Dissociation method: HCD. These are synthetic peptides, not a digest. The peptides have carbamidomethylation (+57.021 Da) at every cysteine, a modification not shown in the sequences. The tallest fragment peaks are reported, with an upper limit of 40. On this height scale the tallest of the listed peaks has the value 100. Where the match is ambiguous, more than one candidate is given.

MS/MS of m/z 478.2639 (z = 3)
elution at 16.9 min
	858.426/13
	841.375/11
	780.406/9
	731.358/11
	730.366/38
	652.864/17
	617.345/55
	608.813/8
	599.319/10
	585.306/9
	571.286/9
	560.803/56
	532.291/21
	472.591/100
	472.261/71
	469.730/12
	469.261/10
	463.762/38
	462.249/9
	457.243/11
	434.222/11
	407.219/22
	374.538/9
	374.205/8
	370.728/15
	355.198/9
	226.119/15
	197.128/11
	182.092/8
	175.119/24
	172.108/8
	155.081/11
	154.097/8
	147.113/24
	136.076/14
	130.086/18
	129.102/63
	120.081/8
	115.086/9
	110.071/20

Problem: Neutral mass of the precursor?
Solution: Take the m/z, subtract 1.00728, multiply what remains by 3, and you get 1431.770 Da.

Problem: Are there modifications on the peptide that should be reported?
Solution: None to report.

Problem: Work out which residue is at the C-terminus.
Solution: Arginine (R)

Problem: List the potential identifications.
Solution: QALGHLSGRGPSPR (99%)

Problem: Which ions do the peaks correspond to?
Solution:
- 175.119: y1
- 407.219: y8 2+
- 463.762: y9 2+
- 532.291: y10 2+
- 560.803: y11 2+
- 374.205: y11 3+
- 617.345: y12 2+
- 652.864: y13 2+
- 182.092: b2-H2O
- 172.108: a2
- 472.261: p-H2O 3+
- 472.591: p-NH3 3+
- 155.081: int GP
- 110.071: immonium H
- 374.538: y11 3+ isotope